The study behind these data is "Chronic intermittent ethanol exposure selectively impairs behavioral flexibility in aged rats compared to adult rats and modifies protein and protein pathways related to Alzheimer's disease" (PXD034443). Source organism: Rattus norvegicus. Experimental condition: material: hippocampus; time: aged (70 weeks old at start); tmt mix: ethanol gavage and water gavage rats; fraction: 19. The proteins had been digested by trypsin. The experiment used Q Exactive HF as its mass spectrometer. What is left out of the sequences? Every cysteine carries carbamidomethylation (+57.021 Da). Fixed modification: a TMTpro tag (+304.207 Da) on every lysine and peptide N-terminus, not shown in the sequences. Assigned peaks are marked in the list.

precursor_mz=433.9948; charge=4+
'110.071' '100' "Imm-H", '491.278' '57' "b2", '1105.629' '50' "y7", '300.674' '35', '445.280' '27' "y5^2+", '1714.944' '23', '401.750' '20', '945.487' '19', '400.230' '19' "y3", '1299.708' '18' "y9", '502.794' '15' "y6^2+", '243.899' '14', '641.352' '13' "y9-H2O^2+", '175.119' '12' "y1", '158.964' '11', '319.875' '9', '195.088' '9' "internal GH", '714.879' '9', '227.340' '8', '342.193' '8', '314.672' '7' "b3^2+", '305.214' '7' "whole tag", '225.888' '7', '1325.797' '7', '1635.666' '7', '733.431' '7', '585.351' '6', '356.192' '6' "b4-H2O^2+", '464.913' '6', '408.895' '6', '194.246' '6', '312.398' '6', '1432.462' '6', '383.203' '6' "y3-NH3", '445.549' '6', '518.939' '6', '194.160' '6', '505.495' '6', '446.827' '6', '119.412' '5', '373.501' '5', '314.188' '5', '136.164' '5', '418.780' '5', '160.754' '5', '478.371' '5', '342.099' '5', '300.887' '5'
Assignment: EGHTDGKPQR (prob. 99%)
PTMs: only the fixed ones; Theoretical neutral mass: 1731.9513 Da; Precursor mass error: -0.7 ppm; Intensity explained: 54%; Neutral mass: 1731.950 Da